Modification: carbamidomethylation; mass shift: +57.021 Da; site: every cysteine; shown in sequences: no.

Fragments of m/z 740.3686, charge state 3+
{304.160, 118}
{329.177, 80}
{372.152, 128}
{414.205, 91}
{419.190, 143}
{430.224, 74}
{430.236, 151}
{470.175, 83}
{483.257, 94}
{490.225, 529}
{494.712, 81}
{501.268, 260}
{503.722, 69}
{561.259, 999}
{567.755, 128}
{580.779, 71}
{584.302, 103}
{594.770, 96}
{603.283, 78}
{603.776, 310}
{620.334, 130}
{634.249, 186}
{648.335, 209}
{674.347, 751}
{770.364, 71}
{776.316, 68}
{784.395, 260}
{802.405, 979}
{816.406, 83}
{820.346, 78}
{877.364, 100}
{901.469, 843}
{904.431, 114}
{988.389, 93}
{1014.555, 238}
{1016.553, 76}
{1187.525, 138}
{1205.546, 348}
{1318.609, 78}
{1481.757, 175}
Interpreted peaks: 304.160 = y2, 419.190 = y3, 490.225 = y4, 561.259 = y5, 674.347 = y6, 802.405 = y7, 901.469 = y8, 1014.555 = y9, 329.177 = b3, 430.224 = b4, 501.268 = b5, 648.335 = b6, 1205.546 = b12, 1318.609 = b13, 784.395 = y7-H2O, 483.257 = b5-H2O, 1187.525 = b12-H2O, 372.152 = int(ADNA)
Top hit: TVQTAFGEADNALVQLAADER (0.99)
Mods: none; Calculated mass: 2218.0866 Da; Precursor mass error: -1.2 ppm; Intensity explained: 72%; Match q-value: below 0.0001; Protein match: Outer membrane protein oprM (CCNA_03299, A0A0H3CB93); Position in protein: 402-422; Residues whose order the peaks leave open: T1-Q3, G7-A12, E20-R21

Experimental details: The analysed material came from Caulobacter vibrioides NA1000. Cleaved with trypsin. Data were collected on timsTOF Pro.